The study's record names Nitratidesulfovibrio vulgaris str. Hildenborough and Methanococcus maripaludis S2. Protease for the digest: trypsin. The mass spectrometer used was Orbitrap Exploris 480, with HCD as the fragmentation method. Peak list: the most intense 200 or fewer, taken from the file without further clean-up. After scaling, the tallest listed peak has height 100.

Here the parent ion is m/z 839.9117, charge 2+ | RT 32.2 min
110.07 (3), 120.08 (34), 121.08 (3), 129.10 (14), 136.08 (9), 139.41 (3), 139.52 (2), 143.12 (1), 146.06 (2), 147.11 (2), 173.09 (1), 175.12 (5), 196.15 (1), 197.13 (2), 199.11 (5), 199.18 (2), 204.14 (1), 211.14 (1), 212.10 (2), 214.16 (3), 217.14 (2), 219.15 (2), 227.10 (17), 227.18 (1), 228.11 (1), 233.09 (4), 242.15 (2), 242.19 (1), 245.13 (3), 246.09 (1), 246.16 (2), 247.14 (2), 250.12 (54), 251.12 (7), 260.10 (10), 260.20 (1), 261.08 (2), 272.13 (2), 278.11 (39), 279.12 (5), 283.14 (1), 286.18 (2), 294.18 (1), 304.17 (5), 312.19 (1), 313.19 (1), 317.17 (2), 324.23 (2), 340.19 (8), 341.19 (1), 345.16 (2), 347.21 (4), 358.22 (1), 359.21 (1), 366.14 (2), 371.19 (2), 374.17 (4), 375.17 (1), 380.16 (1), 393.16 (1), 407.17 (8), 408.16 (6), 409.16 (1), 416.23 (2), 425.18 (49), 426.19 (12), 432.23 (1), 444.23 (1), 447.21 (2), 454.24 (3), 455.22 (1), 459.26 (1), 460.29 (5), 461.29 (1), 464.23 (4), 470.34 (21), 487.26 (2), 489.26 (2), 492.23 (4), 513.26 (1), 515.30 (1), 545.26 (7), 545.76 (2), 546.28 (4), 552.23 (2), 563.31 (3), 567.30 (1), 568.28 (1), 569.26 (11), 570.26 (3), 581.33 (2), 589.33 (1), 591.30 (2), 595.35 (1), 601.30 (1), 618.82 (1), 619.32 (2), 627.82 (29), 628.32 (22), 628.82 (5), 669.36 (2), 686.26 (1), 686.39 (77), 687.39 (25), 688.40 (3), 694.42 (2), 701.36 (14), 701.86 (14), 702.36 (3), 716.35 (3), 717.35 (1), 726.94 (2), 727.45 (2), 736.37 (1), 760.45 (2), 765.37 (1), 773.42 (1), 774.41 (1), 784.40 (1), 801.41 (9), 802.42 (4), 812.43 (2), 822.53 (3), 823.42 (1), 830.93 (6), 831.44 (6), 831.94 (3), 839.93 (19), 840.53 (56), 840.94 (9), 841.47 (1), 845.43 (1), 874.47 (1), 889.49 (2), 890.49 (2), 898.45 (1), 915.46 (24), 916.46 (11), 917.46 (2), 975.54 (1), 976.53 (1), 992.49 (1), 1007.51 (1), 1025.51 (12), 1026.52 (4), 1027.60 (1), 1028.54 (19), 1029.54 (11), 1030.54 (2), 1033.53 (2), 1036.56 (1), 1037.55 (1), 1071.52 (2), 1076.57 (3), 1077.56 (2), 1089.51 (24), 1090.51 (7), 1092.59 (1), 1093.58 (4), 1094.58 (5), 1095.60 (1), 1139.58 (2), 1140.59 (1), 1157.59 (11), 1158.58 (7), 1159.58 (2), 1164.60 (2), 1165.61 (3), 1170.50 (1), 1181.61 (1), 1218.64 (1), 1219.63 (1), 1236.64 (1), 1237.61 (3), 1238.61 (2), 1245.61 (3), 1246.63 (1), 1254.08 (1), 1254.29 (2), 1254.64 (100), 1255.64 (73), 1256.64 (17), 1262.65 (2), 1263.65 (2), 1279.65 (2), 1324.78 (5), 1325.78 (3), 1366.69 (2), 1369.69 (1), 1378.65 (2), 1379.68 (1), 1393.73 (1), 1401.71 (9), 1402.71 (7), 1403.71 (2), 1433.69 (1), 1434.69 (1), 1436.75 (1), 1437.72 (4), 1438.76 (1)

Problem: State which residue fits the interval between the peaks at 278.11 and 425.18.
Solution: Subtraction gives 147.07, which matches the residue mass of phenylalanine (F) (147.07).

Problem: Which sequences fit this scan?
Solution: NYFPEINDPELTAR
ID confidence: 0.99
Not ruled out: none

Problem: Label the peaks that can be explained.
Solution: y1 175.12; y2 246.16; y3 347.21; y4 460.29; y5 589.33; y6 686.39; y7 801.41; y8 915.46; y9 1028.54; y10 1157.59; y11 1254.64; y11^2 627.82; y12 1401.71; y12^2 701.36; b2 278.11; b3 425.18; y6-NH3 669.36; y10-H2O 1139.58; y11-H2O 1236.64; y11-NH3 1237.61; y11-H2O^2 618.82; b2-H2O 260.10; b3-H2O 407.17; b3-NH3 408.16; a2 250.12; int(TA) 173.09; int(PE-CO) 199.11; int(FP-CO) 217.14; int(PE) 227.10; int(FP) 245.13; int(LTA) 286.18; int(PEI) 340.19; int(FPE) 374.17; int(FPEI) 487.26; int(PEIND) 569.26; immonium F 120.08; immonium Y 136.08; immonium F isotope 121.08; int(PE) isotope 228.11; a2 isotope 251.12; b2 isotope 279.12; int(PEI) isotope 341.19; b3-NH3 isotope 409.16; b3 isotope 426.19; y4 isotope 461.29; int(PEIND) isotope 570.26; y11^2 isotope 628.32; y11^2 2nd isotope 628.82; y6 isotope 687.39; y6 2nd isotope 688.40; y12^2 isotope 701.86; y12^2 2nd isotope 702.36; y7 isotope 802.42; y8 isotope 916.46; y8 2nd isotope 917.46; y9 isotope 1029.54; y10 isotope 1158.58; y10 2nd isotope 1159.58; y11-NH3 isotope 1238.61; y11 isotope 1255.64; y11 2nd isotope 1256.64; y12 isotope 1402.71; y12 2nd isotope 1403.71
Likely interfering peptide: VFGM(+15.99)GVPMEGLGGPMGK (2+, m/z 840.40): y1 147.11; y2 204.14; b2 247.14; b3 304.17; y4 432.23; y5 489.26; y6 546.28; y9 845.43